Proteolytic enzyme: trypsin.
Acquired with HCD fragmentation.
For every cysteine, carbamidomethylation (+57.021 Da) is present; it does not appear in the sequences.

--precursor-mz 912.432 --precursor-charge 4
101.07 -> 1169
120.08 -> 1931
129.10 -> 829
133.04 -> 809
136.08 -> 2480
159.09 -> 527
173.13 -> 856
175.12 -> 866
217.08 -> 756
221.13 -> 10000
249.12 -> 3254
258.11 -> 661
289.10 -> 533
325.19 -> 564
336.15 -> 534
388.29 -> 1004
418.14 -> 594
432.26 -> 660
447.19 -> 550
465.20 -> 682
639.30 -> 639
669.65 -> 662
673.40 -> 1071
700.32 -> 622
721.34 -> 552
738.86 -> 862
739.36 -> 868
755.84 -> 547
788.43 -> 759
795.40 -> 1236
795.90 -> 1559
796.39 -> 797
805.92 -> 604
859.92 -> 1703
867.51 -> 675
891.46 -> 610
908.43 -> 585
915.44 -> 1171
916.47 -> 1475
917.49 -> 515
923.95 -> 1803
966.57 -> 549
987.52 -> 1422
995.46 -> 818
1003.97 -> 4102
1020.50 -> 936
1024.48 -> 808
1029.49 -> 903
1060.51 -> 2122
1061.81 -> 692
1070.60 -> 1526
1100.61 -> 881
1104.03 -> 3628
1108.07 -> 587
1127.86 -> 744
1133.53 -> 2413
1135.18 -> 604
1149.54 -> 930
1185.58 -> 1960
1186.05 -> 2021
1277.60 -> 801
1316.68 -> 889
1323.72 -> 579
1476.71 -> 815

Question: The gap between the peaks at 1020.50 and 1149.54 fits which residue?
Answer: A difference of 129.04 is observed; it matches glutamate (E), residue mass 129.04.

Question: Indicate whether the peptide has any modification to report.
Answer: Negative.

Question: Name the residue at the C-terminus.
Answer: R = arginine.

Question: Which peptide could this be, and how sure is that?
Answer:
  TFSEINKAEEQYSLCQELCSELAQDLQKER (prob. 99%)

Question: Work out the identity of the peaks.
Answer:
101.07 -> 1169 [Imm-Q]
120.08 -> 1931 [Imm-F]
129.10 -> 829 [unassigned]
133.04 -> 809 [Imm-C(cam)]
136.08 -> 2480 [Imm-Y]
159.09 -> 527 [unassigned]
173.13 -> 856 [unassigned]
175.12 -> 866 [y1]
217.08 -> 756 [internal SE]
221.13 -> 10000 [a2]
249.12 -> 3254 [b2]
258.11 -> 661 [internal EQ]
289.10 -> 533 [internal CQ]
325.19 -> 564 [unassigned]
336.15 -> 534 [b3]
388.29 -> 1004 [unassigned]
418.14 -> 594 [internal CQE]
432.26 -> 660 [y3]
447.19 -> 550 [b4-H2O]
465.20 -> 682 [b4]
639.30 -> 639 [b11^2+]
669.65 -> 662 [y16^3+]
673.40 -> 1071 [y5]
700.32 -> 622 [unassigned]
721.34 -> 552 [unassigned]
738.86 -> 862 [y12^2+]
739.36 -> 868 [y12^2+ iso1]
755.84 -> 547 [b13-NH3^2+]
788.43 -> 759 [y6]
795.40 -> 1236 [y13^2+]
795.90 -> 1559 [y13^2+ iso1]
796.39 -> 797 [unassigned]
805.92 -> 604 [unassigned]
859.92 -> 1703 [y14^2+]
867.51 -> 675 [unassigned]
891.46 -> 610 [b8]
908.43 -> 585 [unassigned]
915.44 -> 1171 [y15-NH3^2+]
916.47 -> 1475 [y7]
917.49 -> 515 [unassigned]
923.95 -> 1803 [y15^2+]
966.57 -> 549 [unassigned]
987.52 -> 1422 [y8]
995.46 -> 818 [y16-NH3^2+]
1003.97 -> 4102 [y16^2+]
1020.50 -> 936 [b9]
1024.48 -> 808 [unassigned]
1029.49 -> 903 [unassigned]
1060.51 -> 2122 [y17^2+]
1061.81 -> 692 [unassigned]
1070.60 -> 1526 [unassigned]
1100.61 -> 881 [y9]
1104.03 -> 3628 [y18^2+]
1108.07 -> 587 [unassigned]
1127.86 -> 744 [unassigned]
1133.53 -> 2413 [y28^3+]
1135.18 -> 604 [unassigned]
1149.54 -> 930 [b10]
1185.58 -> 1960 [unassigned]
1186.05 -> 2021 [unassigned]
1277.60 -> 801 [b11]
1316.68 -> 889 [y11]
1323.72 -> 579 [unassigned]
1476.71 -> 815 [y12]

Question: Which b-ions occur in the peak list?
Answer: b2, b3, b4, b8, b9, b10 and b11.

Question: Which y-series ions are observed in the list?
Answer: y1, y3, y5, y6, y7, y8, y9, y11, y12, y13, y14, y15, y16, y17, y18 and y28.

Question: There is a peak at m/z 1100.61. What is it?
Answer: mz=1100.61; ion=y9; description=the last 9 residues (LAQDLQKER), charge 1+